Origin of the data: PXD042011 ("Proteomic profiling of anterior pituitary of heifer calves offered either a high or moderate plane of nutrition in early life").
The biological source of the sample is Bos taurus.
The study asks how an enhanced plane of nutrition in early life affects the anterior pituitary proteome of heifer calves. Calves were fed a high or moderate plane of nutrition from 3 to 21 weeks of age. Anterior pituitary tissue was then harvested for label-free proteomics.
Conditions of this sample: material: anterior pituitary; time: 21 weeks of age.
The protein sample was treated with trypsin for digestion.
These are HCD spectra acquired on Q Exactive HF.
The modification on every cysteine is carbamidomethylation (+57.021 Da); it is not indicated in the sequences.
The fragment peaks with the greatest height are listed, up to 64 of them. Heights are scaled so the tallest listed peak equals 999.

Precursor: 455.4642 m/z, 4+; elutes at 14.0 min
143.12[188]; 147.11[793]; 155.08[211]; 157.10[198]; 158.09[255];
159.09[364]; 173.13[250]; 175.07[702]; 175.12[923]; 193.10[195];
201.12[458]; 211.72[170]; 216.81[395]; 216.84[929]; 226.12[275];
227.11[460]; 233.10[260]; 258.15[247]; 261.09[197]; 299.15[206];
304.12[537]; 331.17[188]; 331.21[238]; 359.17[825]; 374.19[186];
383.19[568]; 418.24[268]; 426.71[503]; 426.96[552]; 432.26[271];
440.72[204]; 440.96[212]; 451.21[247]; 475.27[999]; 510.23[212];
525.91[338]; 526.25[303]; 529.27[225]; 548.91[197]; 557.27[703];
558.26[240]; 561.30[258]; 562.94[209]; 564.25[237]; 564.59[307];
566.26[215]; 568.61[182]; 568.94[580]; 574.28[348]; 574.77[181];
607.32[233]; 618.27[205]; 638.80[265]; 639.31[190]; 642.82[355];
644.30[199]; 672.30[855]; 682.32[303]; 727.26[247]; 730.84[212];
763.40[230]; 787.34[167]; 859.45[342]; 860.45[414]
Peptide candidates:
1. DSRPSEDREWEREK | very strong, 99%
Theoretical neutral mass: 1817.8293 Da | Mass error: -0.9 ppm | Cleavages seen: 10 of 13 | Protein: Eukaryotic translation initiation factor 3 subunit A (EIF3A, A0AAA9S6A7) | Location: 1173-1186
Ions assigned:
m/z 672.30: b6+
m/z 359.17: b3+
m/z 147.11: y1+
m/z 175.07: a2+
m/z 383.19: y8+++
m/z 426.96: y13++++ isotope
m/z 426.71: y13++++
m/z 159.09: imm. W
m/z 574.28: y8++
m/z 682.32: y10++
m/z 432.26: y3+
m/z 638.80: y9++
m/z 561.30: y4+
m/z 451.21: precursor-NH3++++
m/z 258.15: y2-H2O+
m/z 558.26: b13+++
m/z 730.84: y11++
m/z 644.30: a6+
m/z 331.17: a3+
m/z 374.19: y5++
m/z 568.61: y13+++
m/z 787.34: b7+